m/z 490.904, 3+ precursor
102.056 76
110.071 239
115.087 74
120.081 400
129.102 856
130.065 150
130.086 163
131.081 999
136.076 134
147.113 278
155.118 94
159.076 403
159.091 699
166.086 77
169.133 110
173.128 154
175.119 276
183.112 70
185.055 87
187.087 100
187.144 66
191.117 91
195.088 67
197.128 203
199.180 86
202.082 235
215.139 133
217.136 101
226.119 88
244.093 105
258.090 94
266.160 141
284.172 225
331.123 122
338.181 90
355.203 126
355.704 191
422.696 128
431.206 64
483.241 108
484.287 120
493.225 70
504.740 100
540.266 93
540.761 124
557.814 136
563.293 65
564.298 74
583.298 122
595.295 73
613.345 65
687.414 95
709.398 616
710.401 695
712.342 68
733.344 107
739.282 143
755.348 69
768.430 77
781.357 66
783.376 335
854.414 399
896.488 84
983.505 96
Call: SASNESWPQSIHK
Est. probability: 0.90
Competing matches: none
Mods: none; Formula: C63H95N19O22; Calculated mass: 1469.6899 Da; Share of listed intensity explained: 45%; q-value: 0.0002; From protein: Neurochondrin-like protein (103316962, A0A7M7M241); Location: 237-249; Measured neutral mass: 1469.690 Da; Order not fixed by the main ion series: S1-A2, S3-W7, P8-Q9, S10-I11
Assignments: immonium E 102.056; immonium H 110.071; y1-H2O 129.102; y1-NH3 130.086; a2 131.081; y1 147.113; b2 159.076; immonium W 159.091; y2-H2O 266.160; y2 284.172; SNE internal 331.123; SIH internal 338.181; y6 2+ 355.203; y8-NH3 2+ 483.241; y4 484.287; PQSIH internal 563.293; y6 709.398
Further peaks fit a co-eluting peptide: KAAEFNFR/2 at m/z 491.76, with y1 175.119; y4 583.298; y5 712.342; y6 783.376; y7 854.414

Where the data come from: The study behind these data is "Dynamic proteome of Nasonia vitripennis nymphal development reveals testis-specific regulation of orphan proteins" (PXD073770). The sample analysed here came from Nasonia vitripennis. Protease: trypsin. Recorded on Q Exactive HF.